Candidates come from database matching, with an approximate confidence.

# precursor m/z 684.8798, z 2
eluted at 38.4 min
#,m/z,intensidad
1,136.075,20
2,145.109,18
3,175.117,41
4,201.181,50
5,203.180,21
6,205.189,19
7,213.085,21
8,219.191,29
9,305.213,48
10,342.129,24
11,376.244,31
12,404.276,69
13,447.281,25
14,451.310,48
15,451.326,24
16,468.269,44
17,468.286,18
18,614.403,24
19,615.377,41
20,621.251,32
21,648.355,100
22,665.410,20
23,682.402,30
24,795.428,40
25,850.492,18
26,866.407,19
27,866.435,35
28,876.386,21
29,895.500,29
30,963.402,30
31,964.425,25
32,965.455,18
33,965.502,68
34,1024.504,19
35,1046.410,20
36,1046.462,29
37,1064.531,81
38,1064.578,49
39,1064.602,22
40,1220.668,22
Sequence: [iTRAQ8plex]-VVFAELAC[Carbamidomethyl]R (0.99)
Modified residues: an iTRAQ 8-plex tag on the N-terminus and carbamidomethylation on C8
Calculated monoisotopic mass: 1367.7538 Da
Precursor error: -6.4 ppm
Matched intensity: 15%
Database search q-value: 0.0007
Protein: ABC transporter domain-containing protein (ABCF1, A0ABI7ZVV5)
Residues: 748-756
Species: Felis catus
Precursor neutral mass: 1367.745 Da
Marked peaks: [(175.117, "y_1"), (866.407, "y_7"), (404.276, "b_1"), (850.492, "b_5"), (305.213, "tag ion")]

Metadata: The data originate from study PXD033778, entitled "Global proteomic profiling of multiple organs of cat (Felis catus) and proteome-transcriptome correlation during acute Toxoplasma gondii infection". organism=Felis catus. Recorded for this sample: time: 7 days post-infection. Digest: trypsin. Instrument of acquisition: TripleTOF 5600.